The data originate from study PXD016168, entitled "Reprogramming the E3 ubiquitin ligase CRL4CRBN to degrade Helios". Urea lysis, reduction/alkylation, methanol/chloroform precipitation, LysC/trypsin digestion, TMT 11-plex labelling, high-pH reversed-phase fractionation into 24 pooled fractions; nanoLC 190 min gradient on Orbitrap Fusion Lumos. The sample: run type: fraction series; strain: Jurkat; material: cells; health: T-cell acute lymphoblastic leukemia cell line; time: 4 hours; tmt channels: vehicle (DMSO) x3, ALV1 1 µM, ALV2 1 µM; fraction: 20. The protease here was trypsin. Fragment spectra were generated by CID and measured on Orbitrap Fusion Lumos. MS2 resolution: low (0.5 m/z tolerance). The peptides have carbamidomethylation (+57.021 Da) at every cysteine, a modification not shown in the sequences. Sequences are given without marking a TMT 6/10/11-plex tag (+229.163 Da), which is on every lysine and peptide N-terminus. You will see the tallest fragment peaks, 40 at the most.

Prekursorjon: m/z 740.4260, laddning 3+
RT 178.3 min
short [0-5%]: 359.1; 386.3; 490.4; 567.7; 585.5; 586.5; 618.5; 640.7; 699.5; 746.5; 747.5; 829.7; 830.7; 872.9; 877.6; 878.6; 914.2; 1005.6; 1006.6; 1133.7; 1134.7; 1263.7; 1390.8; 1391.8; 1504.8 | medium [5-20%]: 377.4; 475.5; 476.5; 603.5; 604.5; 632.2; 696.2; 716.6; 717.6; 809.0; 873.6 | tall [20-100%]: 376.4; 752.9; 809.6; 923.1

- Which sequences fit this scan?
  FLQQMQQEQIIQVK
Chance of being right: 99%
Other contenders: -

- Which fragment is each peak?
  [(376.4, "y(1)"), (603.5, "y(3)"), (475.5, "y(2)"), (716.6, "y(4)"), (632.2, "b(8)²⁺"), (717.6, "y(4) iso1"), (696.2, "b(9)²⁺"), (809.0, "b(11)²⁺"), (604.5, "y(3) iso1"), (377.4, "b(1)"), (476.5, "y(2) iso1"), (877.6, "b(5)"), (567.7, "b(7)²⁺"), (1005.6, "b(6)"), (618.5, "b(3)"), (829.7, "y(5)"), (878.6, "b(5) iso1"), (746.5, "b(4)"), (1133.7, "b(7)"), (830.7, "y(5) iso1"), (490.4, "b(2)"), (585.5, "y(3)-H2O"), (1390.8, "b(9)")]

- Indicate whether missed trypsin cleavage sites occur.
  There are none.

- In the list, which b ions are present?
  b1, b2, b3, b4, b5, b6, b7, b8, b9 and b11.

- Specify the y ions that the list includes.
  y1, y2, y3, y4 and y5.